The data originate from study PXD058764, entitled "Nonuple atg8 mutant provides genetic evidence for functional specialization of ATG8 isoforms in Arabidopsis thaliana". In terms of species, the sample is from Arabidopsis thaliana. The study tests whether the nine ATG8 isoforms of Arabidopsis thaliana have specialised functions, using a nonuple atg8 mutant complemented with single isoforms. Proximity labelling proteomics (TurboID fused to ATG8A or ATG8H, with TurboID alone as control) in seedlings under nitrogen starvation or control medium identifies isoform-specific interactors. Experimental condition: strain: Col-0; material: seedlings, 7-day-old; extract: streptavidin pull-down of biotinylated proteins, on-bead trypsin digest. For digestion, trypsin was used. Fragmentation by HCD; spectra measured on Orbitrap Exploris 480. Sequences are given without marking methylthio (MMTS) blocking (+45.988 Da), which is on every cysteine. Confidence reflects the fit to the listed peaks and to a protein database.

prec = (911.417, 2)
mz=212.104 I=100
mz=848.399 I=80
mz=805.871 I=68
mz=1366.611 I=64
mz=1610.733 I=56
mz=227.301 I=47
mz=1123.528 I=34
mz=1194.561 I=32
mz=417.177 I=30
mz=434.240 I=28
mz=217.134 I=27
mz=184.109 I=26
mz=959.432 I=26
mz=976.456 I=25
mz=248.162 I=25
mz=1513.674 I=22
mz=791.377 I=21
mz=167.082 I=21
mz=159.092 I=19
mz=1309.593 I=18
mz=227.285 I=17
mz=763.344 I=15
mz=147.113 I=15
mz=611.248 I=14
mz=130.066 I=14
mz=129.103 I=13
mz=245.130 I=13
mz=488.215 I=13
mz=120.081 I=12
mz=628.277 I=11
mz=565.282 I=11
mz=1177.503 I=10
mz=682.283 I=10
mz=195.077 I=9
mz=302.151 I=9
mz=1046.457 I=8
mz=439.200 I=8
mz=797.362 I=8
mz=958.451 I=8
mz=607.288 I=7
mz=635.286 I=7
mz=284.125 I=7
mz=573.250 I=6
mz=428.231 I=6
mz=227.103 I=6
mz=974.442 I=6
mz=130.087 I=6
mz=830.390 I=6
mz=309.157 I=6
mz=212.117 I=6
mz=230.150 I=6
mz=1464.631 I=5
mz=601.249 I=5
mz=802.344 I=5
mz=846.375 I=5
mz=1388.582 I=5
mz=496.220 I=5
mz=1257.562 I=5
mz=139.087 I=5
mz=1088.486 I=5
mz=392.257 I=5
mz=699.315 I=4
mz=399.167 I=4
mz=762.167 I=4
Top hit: PNPFGDAFQGPEMWTK - very strong, 99%
Modifications: none
Calculated monoisotopic mass: 1820.8192 Da
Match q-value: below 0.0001
Measured neutral mass: 1820.819 Da
Order not shown by the fragments: P1-N2, P11-E12
Peak labels:
- 212.104: b2
- 848.399: y7
- 805.871: y14^2+
- 1366.611: y12
- 1610.733: y14
- 1123.528: y9
- 1194.561: y10
- 417.177: internal PFGD
- 434.240: y3
- 217.134: internal PF-CO
- 184.109: a2
- 959.432: y8-NH3
- 976.456: y8
- 248.162: y2
- 1513.674: y13
- 791.377: y6
- 159.092: W immonium
- 1309.593: y11
- 147.113: y1
- 611.248: b6-NH3
- 129.103: y1-H2O
- 245.130: internal PF
- 488.215: internal PFGDA
- 120.081: F immonium
- 628.277: b6
- 565.282: y4
- 682.283: b7-NH3
- 195.077: b2-NH3
- 302.151: internal PFG
- 439.200: b4-NH3
- 797.362: y14-NH3^2+
- 958.451: y8-H2O
- 635.286: internal PFGDAF
- 284.125: internal GPE
- 227.103: internal PE
- 974.442: b9
- 130.087: y1-NH3
- 830.390: y7-H2O
- 309.157: b3
- 230.150: y2-H2O
- 846.375: b8
- 496.220: b5-NH3
- 1257.562: b12
- 699.315: b7